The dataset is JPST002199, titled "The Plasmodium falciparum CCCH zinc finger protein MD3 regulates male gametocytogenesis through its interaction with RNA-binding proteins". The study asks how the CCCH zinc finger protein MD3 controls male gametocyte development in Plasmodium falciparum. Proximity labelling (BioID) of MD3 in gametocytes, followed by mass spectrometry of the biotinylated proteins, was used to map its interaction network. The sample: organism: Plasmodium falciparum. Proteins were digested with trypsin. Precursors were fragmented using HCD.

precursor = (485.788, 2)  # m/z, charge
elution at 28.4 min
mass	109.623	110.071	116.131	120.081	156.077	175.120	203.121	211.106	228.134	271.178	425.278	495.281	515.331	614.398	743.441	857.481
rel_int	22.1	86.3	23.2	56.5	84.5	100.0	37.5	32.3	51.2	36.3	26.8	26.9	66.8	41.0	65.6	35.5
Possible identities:
- LNEVINIR (prob. 70%)
- LNEVINLR (prob. 25%)
Assigned peaks (top candidate):
y1+: 175.120
b2-NH3+: 211.106
b2+: 228.134
y2-NH3+: 271.178
y4+: 515.331
y5+: 614.398
y6+: 743.441
y7+: 857.481